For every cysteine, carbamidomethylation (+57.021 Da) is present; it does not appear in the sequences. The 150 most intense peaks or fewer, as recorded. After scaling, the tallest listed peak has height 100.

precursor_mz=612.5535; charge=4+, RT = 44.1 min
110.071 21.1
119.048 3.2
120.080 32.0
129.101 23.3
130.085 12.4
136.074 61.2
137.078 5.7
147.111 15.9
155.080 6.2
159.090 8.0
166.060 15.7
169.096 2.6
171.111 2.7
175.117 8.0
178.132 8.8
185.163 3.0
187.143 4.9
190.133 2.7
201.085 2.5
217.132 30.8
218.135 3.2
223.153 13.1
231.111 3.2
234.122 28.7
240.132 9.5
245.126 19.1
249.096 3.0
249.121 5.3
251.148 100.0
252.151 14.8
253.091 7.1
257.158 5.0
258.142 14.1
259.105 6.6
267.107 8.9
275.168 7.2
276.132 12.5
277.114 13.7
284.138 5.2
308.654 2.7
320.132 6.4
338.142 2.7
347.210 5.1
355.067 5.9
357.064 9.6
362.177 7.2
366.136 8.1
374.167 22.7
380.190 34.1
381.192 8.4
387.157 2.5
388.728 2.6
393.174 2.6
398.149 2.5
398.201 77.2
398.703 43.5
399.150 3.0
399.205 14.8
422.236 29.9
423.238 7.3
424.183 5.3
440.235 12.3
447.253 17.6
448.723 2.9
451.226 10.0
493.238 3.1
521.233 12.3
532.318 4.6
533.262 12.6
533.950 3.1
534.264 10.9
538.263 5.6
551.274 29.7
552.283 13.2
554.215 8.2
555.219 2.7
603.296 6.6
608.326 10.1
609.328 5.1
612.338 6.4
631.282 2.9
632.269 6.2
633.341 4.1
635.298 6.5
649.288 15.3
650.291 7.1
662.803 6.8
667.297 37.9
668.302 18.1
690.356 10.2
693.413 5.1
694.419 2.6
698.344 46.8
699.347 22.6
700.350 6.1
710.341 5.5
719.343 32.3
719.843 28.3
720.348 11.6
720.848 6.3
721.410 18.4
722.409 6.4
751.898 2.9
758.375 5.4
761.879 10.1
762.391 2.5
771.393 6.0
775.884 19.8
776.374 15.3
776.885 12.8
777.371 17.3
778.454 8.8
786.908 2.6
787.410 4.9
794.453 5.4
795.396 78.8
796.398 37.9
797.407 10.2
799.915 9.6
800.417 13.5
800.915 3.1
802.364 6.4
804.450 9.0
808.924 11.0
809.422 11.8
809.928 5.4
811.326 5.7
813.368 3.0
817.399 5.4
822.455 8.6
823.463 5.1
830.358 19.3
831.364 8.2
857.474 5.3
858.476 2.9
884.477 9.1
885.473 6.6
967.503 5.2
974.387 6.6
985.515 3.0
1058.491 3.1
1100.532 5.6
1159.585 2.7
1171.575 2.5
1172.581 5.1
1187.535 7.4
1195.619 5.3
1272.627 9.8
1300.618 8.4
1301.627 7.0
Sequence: LHEATDYPWRPALTPFEFQK via the M+1 peak
How sure: 0.90
PTMs: none | Molecular formula: C116H164N28O31 | Calculated mass: 2445.2117 Da | Observed mass: 2446.185 Da (M+1 peak) | Residues the ladder does not order: L1-H2, T5-D6, P8-R10, P11-A12
Matched peaks: 147.111 is y1, 275.168 is y2, 422.236 is y3, 551.274 is y4, 698.344 is y5, 795.396 is y6, 398.201 is y6²⁺, 448.723 is y7²⁺, 808.924 is y13²⁺, 251.148 is b2, 380.190 is b3, 451.226 is b4, 667.297 is b6, 830.358 is b7, 635.298 is b10²⁺, 719.343 is b12²⁺, 775.884 is b13²⁺, 129.101 is y1-H2O, 130.085 is y1-NH3, 257.158 is y2-H2O, 258.142 is y2-NH3, 533.262 is y4-H2O, 799.915 is y13-H2O²⁺, 800.417 is y13-NH3²⁺, 362.177 is b3-H2O, 649.288 is b6-H2O, 710.341 is b12-H2O²⁺, 817.399 is b14-H2O²⁺, 223.153 is a2, 802.364 is a7, 169.096 is PA internal, 201.085 is EA internal, 217.132 is PF-CO internal, 245.126 is PF internal, 249.096 is HE-H2O internal, 249.121 is FE-CO internal, 259.105 is FE-H2O internal, 267.107 is HE internal, 276.132 is FQ internal, 277.114 is FE internal, 284.138 is PW internal, 320.132 is HEA-H2O internal, 338.142 is HEA internal, 374.167 is PFE internal, 424.183 is FEF internal, 440.235 is PWR internal, 521.233 is PFEF internal, 603.296 is YPWR internal, 608.326 is PWRPA internal, 721.410 is PWRPAL internal, 110.071 is Imm-H, 120.080 is Imm-F, 136.074 is Imm-Y, 159.090 is Imm-W, 137.078 is Imm-Y M+1, 218.135 is PF-CO internal M+1, 252.151 is b2 M+1, 381.192 is b3 M+1, 398.703 is y6²⁺ M+1, 399.205 is y6²⁺ M+2, 423.238 is y3 M+1, 534.264 is y4-H2O M+1, 609.328 is PWRPA internal M+1, 650.291 is b6-H2O M+1, 668.302 is b6 M+1, 699.347 is y5 M+1, 700.350 is y5 M+2, 719.843 is b12²⁺ M+1, 720.348 is b12²⁺ M+2, 720.848 is b12²⁺ M+3, 722.409 is PWRPAL internal M+1, 796.398 is y6 M+1, 797.407 is y6 M+2, 800.915 is y13-NH3²⁺ M+1, 809.422 is y13²⁺ M+1, 809.928 is y13²⁺ M+2, 831.364 is b7 M+1

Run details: Species sampled: Homo sapiens. Proteins were subjected to digestion with trypsin. Dissociation method: HCD.